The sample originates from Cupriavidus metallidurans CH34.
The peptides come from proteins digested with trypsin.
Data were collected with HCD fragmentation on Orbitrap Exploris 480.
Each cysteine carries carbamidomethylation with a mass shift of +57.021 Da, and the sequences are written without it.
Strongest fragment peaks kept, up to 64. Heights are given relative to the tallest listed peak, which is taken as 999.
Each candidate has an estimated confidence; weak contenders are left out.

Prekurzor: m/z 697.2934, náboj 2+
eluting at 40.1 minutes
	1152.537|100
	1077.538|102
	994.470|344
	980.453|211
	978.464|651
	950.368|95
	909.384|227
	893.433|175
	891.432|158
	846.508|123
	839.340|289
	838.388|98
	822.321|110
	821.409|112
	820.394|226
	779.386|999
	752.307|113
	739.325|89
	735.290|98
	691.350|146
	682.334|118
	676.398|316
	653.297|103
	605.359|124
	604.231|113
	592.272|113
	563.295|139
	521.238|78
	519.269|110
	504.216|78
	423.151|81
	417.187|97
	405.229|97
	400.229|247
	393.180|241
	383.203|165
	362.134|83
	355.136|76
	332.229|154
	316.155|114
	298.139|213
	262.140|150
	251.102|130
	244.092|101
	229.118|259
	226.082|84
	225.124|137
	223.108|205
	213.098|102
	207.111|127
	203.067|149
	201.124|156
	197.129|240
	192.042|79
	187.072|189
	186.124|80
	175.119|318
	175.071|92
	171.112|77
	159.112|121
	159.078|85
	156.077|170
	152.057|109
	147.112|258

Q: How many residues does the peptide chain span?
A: Its length is 12 residues.

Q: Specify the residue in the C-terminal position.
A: K, that is, lysine.

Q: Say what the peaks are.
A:
147.11 → y1
262.14 → y2
393.18 → y3
521.24 → y4
592.27 → y5
752.31 → y6
839.34 → y7
225.12 → b2
504.22 → y4-17
735.29 → y6-17
822.32 → y7-17
950.37 → y8-17
207.11 → b2-18
197.13 → a2

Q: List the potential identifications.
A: {"[Gln->pyro-Glu]-QLSDQSCAQMDK": "90%"}
Further peaks fit a co-eluting peptide: LDSVSAEQYPGAR, charge 2, m/z 696.84; its peaks: y1 175.12, b2 229.12, y4 400.23, y5 563.30, y6 691.35, y7 820.39, y8 891.43, y9 978.46, y10 1077.54